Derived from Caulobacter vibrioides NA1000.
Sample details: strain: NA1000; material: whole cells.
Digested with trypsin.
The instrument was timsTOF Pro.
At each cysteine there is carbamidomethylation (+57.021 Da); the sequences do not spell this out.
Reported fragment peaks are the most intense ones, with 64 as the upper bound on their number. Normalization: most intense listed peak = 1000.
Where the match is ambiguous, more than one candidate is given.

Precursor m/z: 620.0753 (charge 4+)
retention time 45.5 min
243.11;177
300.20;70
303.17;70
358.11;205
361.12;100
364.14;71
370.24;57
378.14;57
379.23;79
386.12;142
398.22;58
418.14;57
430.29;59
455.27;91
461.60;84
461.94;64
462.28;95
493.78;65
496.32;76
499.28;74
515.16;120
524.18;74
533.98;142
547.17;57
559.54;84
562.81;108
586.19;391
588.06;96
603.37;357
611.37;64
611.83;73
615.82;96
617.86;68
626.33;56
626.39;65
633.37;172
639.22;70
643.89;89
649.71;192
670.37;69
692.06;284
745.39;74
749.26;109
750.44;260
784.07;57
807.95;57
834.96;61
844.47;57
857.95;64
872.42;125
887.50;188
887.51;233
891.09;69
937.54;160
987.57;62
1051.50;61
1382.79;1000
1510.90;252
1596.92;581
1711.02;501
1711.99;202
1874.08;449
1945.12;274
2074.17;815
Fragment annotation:
603.37  y5
750.44  y6
887.50  y7
493.78  y8²⁺
1382.79  y12
461.60  y12³⁺
1510.90  y13
1711.02  y15
1874.08  y16
937.54  y16²⁺
1945.12  y17
2074.17  y18
692.06  y18³⁺
745.39  y19³⁺
386.12  b4-H2O
515.16  b5-H2O
586.19  b6-H2O
749.26  b7-H2O
615.82  precursor-NH3⁴⁺
361.12  CEA internal
398.22  HFL internal
418.14  GCEA internal
524.18  CEAY internal
633.37  PISVVH internal
Best match: EGGCEAYISKPISVVHFLETIK - 0.99
Modified residues: only the fixed ones
Precursor mass error: +2.0 ppm
Share of listed intensity explained: 60%
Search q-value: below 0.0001
Source protein: Response regulator receiver protein DivK (divK, A0A0H3C9D0)
Position in protein: 96-117
Organism: Caulobacter vibrioides